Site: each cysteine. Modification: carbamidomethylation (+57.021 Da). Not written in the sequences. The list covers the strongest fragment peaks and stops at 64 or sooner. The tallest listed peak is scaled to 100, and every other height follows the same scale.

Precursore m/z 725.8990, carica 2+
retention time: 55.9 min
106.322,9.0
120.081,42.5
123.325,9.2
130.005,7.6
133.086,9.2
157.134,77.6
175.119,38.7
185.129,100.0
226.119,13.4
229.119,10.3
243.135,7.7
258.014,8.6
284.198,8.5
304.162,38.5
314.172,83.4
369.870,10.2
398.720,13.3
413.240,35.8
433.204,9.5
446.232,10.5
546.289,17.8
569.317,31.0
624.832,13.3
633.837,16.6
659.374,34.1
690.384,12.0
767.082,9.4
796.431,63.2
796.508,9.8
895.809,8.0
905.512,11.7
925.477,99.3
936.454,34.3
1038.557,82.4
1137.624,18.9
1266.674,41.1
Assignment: ALEVLEHLLEER, high, 99%
Mods: none | Elemental formula: C64H107N17O21 | Monoisotopic mass: 1449.7827 Da | Mass error: +0.5 ppm | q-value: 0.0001 | Protein match: Transaldolase (tal, P72797) | Protein positions: 309-320 | Species: Synechocystis sp. | Order not shown by the fragments: none
Fragment matches: {"a2": 157.13, "y1": 175.12, "b2": 185.13, "EV internal": 229.12, "LE internal": 243.14, "y2": 304.16, "b3": 314.17, "y6^2": 398.72, "b4": 413.24, "y3": 433.20, "y4": 546.29, "y9^2": 569.32, "y10-18^2": 624.83, "y10^2": 633.84, "y5": 659.37, "y11^2": 690.38, "y6": 796.43, "b8": 905.51, "y7": 925.48, "y8": 1038.56, "y9": 1137.62, "y10": 1266.67}

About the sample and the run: The sample analysed here came from Synechocystis sp. PCC 6803 substr. GT-I. Recorded for this sample: strain: PCC 6803 substrain GT-I; material: cells; medium: BG-11; setting: turbidostat photobioreactor, artificial day-night light regime, 7% CO2. Cleavage enzyme: trypsin. Acquired on Q Exactive HF with HCD.